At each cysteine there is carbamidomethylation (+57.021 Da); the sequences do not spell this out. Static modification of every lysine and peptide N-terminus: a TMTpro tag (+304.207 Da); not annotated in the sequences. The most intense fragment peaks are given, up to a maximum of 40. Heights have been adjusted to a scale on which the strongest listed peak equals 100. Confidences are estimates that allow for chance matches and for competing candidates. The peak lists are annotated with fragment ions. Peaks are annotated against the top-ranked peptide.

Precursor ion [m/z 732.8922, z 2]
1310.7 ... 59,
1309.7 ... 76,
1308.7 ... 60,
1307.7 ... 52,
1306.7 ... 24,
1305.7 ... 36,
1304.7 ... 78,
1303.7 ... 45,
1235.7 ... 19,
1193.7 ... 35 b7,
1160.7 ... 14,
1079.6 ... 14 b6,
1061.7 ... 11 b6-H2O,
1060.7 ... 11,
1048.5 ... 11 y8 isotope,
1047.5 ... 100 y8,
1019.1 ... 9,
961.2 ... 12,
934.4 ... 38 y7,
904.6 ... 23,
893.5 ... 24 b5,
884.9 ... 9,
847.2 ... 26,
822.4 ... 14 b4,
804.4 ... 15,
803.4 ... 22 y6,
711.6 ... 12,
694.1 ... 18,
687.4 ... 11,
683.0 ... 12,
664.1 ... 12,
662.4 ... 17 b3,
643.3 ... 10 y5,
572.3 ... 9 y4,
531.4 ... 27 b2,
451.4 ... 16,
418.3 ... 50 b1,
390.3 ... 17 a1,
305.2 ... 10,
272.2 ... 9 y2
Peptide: IIMCAWNPR
ID confidence: 99%
Not ruled out: n/a
PTMs: only the fixed ones | Calculated monoisotopic mass: 1463.7702 Da | Mass error: -0.2 ppm | Cleavages seen: 7 of 8 | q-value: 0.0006 | Species: Homo sapiens | Neutral mass: 1463.770 Da

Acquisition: The sample under study is from Homo sapiens. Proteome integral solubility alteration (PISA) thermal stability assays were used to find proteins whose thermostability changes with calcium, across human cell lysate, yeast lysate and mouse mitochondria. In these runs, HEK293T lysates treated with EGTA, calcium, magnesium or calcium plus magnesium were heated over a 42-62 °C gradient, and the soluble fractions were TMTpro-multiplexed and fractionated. Experimental condition: strain: HEK293T; material: cell lysate, soluble fraction after heating; treatment: thermal gradient 42-62 °C (PISA); fraction: 3. The proteins were cleaved with trypsin. Note that the data were acquired on Orbitrap Eclipse with CID fragmentation. The fragment scans are low resolution (about ±0.5 m/z).